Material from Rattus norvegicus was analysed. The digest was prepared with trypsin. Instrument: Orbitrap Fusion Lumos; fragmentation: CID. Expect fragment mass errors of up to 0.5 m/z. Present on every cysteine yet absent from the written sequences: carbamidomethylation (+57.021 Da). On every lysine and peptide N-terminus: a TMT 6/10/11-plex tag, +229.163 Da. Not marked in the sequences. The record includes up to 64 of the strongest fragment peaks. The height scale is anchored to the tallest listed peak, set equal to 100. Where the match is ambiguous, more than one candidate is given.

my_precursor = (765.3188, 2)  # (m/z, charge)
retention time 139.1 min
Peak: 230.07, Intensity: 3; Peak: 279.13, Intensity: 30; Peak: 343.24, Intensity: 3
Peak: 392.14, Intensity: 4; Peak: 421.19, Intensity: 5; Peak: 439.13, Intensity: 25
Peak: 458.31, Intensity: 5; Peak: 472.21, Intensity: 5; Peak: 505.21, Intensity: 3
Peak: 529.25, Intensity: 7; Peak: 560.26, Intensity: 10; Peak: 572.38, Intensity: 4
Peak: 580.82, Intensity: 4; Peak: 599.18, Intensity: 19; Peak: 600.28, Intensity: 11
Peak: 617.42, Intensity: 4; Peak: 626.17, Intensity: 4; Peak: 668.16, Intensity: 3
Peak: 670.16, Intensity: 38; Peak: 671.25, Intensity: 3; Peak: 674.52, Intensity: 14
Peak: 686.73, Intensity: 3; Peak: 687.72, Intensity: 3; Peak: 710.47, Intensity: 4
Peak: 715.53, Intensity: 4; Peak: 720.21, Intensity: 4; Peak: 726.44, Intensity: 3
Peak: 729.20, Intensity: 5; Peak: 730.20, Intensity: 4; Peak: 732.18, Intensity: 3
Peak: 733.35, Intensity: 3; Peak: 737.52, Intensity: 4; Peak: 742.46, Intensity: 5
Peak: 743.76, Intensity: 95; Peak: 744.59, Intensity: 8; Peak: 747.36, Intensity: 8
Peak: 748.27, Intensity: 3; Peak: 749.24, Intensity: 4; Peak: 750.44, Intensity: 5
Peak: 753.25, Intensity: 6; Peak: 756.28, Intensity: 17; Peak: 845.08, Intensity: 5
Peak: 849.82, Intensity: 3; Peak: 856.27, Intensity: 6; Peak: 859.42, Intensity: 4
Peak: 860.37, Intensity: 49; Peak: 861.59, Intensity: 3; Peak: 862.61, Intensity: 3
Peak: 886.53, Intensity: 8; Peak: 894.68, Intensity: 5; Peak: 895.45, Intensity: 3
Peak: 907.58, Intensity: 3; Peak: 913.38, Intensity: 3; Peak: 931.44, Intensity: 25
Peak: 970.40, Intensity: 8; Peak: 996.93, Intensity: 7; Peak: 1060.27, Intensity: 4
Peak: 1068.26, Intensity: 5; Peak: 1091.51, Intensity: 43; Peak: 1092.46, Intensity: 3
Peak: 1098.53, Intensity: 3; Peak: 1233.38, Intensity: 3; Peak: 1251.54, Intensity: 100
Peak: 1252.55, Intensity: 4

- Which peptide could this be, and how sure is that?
  - DSQGGWACCPY (prob. 99%)

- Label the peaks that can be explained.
  b9 1251.54
b6 860.37
b8 1091.51
y5 670.16
y2 279.13
y3 439.13
b7 931.44
y4 599.18
p-H2O++ 756.28
b3 560.26
y8 970.40
y6 856.27
y3-H2O 421.19
b9 M+1 1252.55
b4 617.42
y5 M+1 671.25
b8 M+1 1092.46
y9 1098.53

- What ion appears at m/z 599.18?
  What appears at m/z 599.18 is y4, namely the last 4 residues (CCPY), charge 1+.

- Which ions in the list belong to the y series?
  y2, y3, y4, y5, y6, y8 and y9.